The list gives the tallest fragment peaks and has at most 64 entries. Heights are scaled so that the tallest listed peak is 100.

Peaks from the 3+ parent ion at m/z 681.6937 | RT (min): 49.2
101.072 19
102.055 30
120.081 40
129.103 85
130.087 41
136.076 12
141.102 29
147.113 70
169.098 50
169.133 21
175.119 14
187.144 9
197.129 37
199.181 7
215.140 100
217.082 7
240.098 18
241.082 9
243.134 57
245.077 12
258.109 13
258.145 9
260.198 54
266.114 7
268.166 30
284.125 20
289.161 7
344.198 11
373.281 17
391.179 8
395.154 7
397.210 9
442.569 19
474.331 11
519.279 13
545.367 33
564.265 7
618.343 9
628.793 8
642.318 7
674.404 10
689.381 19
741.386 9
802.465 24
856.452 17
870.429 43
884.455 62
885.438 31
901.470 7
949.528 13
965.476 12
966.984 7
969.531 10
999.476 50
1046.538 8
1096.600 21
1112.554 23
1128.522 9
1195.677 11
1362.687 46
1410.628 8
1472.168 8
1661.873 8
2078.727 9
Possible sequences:
1) IEELRENIDEQEATILK (99%)
Chemical formula: C87H147N23O33 | Calculated mass: 2042.0532 Da | Precursor mass error: +3.0 ppm | Intensity explained: 48% | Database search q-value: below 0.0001 | From protein: Chromosome partition protein Smc (smc, A0A0B7GWL8) | Measured neutral mass: 2042.059 Da | Order not shown by the fragments: E3-N7
Matched peaks: 215.14 (a2), 129.10 (y1-H2O), 147.11 (y1), 884.46 (b7), 243.13 (b2), 260.20 (y2), 130.09 (y1-NH3), 545.37 (y5), 102.06 (immonium E), 802.47 (y7), 1112.55 (b9), 101.07 (immonium Q), 373.28 (y3), 856.45 (a7), 965.48 (y16++), 474.33 (y4), 674.40 (y6), 187.14 (y3++), 1046.54 (y9)

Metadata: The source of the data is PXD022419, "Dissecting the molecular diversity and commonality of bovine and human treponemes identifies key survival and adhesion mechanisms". Sample conditions: material: cell pellet. The digestion used trypsin. The peptides were measured on Q Exactive.